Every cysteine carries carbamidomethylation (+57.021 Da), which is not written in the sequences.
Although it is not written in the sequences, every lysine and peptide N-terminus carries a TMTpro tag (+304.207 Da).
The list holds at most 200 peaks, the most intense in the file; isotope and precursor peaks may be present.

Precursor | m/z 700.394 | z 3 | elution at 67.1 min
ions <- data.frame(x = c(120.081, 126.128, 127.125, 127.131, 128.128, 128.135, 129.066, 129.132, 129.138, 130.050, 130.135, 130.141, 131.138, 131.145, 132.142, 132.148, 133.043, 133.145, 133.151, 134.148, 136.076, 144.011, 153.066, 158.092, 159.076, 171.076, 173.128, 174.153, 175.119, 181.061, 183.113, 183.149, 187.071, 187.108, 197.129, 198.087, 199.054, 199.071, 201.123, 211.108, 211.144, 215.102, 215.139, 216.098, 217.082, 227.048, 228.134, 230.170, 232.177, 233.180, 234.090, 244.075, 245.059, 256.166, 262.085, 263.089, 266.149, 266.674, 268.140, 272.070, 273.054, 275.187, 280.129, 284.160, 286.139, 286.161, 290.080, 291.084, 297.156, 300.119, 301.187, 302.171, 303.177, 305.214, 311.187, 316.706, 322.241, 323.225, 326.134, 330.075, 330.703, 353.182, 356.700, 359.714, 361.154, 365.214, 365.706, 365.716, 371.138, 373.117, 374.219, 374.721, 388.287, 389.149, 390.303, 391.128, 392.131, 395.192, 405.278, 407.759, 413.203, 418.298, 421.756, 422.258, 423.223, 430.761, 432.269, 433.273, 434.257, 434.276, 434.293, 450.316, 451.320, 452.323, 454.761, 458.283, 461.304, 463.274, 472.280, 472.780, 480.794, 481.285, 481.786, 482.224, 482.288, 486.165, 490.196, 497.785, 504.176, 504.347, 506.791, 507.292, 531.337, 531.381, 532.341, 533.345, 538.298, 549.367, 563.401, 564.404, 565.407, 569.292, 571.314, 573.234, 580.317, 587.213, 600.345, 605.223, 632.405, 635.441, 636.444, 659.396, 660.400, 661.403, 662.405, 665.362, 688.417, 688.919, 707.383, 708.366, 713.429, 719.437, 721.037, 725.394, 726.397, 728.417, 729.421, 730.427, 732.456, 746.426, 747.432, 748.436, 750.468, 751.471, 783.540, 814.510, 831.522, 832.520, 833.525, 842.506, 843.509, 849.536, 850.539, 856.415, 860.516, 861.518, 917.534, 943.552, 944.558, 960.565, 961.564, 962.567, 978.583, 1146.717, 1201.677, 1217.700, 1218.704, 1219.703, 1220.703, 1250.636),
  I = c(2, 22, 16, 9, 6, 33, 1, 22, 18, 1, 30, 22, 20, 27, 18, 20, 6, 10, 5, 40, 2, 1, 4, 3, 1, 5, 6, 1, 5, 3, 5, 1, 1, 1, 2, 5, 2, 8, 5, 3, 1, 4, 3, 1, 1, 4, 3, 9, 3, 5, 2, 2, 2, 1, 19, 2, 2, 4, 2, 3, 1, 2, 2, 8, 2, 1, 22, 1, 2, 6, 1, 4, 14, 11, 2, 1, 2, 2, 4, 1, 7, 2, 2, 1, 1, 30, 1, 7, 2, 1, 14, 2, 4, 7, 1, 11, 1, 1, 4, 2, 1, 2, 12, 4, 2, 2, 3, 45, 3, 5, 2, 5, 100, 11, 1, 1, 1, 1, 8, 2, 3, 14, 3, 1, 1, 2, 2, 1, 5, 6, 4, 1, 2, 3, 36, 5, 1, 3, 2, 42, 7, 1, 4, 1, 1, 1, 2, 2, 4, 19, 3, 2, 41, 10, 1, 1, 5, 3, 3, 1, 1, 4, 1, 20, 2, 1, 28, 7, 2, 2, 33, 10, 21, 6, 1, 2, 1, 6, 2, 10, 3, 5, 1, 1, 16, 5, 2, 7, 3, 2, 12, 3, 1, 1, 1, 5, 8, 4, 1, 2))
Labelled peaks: 451.32 (y1), 564.40 (y2), 635.44 (y3), 750.47 (y4), 849.54 (y5), 978.58 (y6), 433.27 (b1), 532.34 (b2), 660.40 (b3), 747.43 (b4), 860.52 (b5), 961.56 (b6), 1250.64 (b8), 434.29 (y1-NH3), 732.46 (y4-H2O), 831.52 (y5-H2O), 960.57 (y6-H2O), 481.29 (y6-NH3++), 729.42 (b4-H2O), 842.51 (b5-H2O), 943.55 (b6-H2O), 405.28 (a1), 504.35 (a2), 632.41 (a3), 719.44 (a4), 832.52 (a5), 159.08 (internal DA-CO), 173.13 (internal SL-CO), 183.11 (internal SL-H2O), 187.07 (internal DA), 187.11 (internal VD-CO), 197.13 (internal LT-H2O), 198.09 (internal QS-H2O), 201.12 (internal SL), 215.10 (internal VD), 215.14 (internal LT), 216.10 (internal QS), 228.13 (internal VQ), 234.09 (internal TC-CO), 244.08 (internal TC-H2O), 262.09 (internal TC), 272.07 (internal CE-H2O), 284.16 (internal SLT-H2O), 286.14 (internal VDA), 290.08 (internal CE), 302.17 (internal SLT), 371.14 (internal CEV-H2O), 373.12 (internal TCE-H2O), 389.15 (internal CEV), 391.13 (internal TCE), 490.20 (internal TCEV), 504.18 (internal CEVD), 133.04 (imm C(cam)), 305.21 (intact tag), 126.13 (tag reporter), 127.13 (tag reporter), 127.13 (tag reporter), 128.13 (tag reporter), 128.14 (tag reporter), 129.13 (tag reporter), 129.14 (tag reporter), 130.14 (tag reporter), 130.14 (tag reporter), 131.14 (tag reporter), 131.15 (tag reporter), 132.14 (tag reporter), 132.15 (tag reporter), 133.15 (tag reporter), 133.15 (tag reporter), 134.15 (tag reporter), 263.09 (internal TC isotope), 291.08 (internal CE isotope), 392.13 (internal TCE isotope), 434.28 (b1 isotope), 452.32 (y1 isotope), 481.79 (y6-NH3++ isotope), 482.29 (y6-NH3++ 2nd isotope), 533.35 (b2 isotope), 565.41 (y2 isotope), 636.44 (y3 isotope), 661.40 (b3 isotope), 662.41 (b3 2nd isotope), 730.43 (b4-H2O isotope), 748.44 (b4 isotope), 751.47 (y4 isotope), 833.53 (a5 isotope), 843.51 (b5-H2O isotope), 850.54 (y5 isotope), 861.52 (b5 isotope), 944.56 (b6-H2O isotope), 962.57 (b6 isotope)
First choice: QVQSLTCEVDALK (0.99)
Formula: C78[13C]14H157N19[15N]4O29S | From protein: Vimentin (Vim, P31000) | Location: 322-334 | Species: Rattus norvegicus | Precursor neutral mass: 2098.160 Da

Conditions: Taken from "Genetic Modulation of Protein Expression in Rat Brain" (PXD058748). Source species: Rattus norvegicus. Sample conditions: material: whole brain. Cleaved with trypsin. Instrument = Orbitrap Fusion; fragmentation = HCD.